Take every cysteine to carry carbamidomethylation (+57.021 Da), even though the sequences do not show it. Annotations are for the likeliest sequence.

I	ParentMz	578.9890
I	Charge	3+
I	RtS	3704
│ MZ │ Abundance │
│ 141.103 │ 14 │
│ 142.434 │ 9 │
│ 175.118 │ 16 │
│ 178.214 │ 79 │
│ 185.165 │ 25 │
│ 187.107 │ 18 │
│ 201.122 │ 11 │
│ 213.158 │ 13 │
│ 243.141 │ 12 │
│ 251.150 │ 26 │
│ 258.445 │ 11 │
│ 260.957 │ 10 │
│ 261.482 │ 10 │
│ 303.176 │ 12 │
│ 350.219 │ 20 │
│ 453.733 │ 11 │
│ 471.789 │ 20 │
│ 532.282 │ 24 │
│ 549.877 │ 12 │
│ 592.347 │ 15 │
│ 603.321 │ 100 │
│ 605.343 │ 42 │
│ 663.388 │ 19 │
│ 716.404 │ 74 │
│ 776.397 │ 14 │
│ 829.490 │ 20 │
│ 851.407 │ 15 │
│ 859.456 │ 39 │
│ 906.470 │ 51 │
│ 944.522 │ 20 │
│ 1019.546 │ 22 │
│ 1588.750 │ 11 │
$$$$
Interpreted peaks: y1+ = 175.118, y3+ = 532.282, y4+ = 603.321, y5+ = 716.404, y6+ = 829.490, y7+ = 944.522, b2+ = 251.150, b3+ = 350.219, b5+ = 592.347, b6+ = 663.388, b8+ = 906.470, b8++ = 453.733, b9+ = 1019.546, int VL-CO = 185.165, int VL = 213.158
Match: IHVLEAQDLIAK(gg)DR
Reliability: high
Chemical formula: C75H127N23O24
Calculated monoisotopic mass: 1733.9424 Da
Mass error: +1.6 ppm
Matched intensity: 57%
Bonds covered: 10 of 13
Source protein: Extended synaptotagmin-1 (ESYT1, Q9BSJ8)
Organism: Homo sapiens
Residues whose order the peaks leave open: I1-H2, L4-E5, K12-D13

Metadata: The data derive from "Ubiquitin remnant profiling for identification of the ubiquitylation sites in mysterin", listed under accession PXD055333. Sample origin: Homo sapiens. Sample details: strain: HEK293T; material: cells; genotype: mysterin wild type overexpression; extract: K-ε-GG ubiquitin remnant peptide enrichment. The protein sample was treated with trypsin for digestion. Note that the data were acquired on Orbitrap Fusion Lumos with HCD fragmentation.